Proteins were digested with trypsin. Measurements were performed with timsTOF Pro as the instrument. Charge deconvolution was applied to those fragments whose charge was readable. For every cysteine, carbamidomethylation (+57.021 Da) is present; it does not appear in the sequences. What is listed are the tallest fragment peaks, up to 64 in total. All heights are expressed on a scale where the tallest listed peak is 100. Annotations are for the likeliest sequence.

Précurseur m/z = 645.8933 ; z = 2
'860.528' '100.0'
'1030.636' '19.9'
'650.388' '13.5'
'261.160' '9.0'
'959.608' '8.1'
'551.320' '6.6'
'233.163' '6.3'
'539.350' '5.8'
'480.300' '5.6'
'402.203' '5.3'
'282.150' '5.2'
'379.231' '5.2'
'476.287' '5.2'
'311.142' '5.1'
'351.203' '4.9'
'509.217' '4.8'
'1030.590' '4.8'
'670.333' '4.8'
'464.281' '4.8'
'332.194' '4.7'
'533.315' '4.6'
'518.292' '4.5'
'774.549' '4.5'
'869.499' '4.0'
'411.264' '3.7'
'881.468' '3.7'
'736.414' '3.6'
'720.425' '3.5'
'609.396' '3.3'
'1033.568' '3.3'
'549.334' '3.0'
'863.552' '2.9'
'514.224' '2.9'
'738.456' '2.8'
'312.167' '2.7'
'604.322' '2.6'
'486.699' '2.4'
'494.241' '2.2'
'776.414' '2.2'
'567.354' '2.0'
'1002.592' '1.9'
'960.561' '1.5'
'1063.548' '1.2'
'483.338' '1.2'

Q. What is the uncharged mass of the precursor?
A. The neutral mass is 1289.772 Da, from (m/z − 1.00728) × 2.

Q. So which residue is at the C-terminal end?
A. K (lysine).

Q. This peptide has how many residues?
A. 12 residues.

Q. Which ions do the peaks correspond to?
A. y8 at 860.528, y10 at 1030.636, y6 at 650.388, b2 at 261.160, y5 at 551.320, a2 at 233.163, y9++ at 480.300, y3 at 351.203, y4 at 464.281, b3 at 332.194, y5-H2O at 533.315, int. PLVSLG at 567.354

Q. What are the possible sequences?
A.
1. FLAVPLVSLGFK (confidence 99%)

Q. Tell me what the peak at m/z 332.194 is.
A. Identity of m/z 332.194: b3 - the first 3 residues (FLA), charge 1+.

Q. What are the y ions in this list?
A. y3, y4, y5, y6, y8, y9 and y10.

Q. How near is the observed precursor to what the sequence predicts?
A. -2.1 ppm, based on a calculated m/z of 645.8946.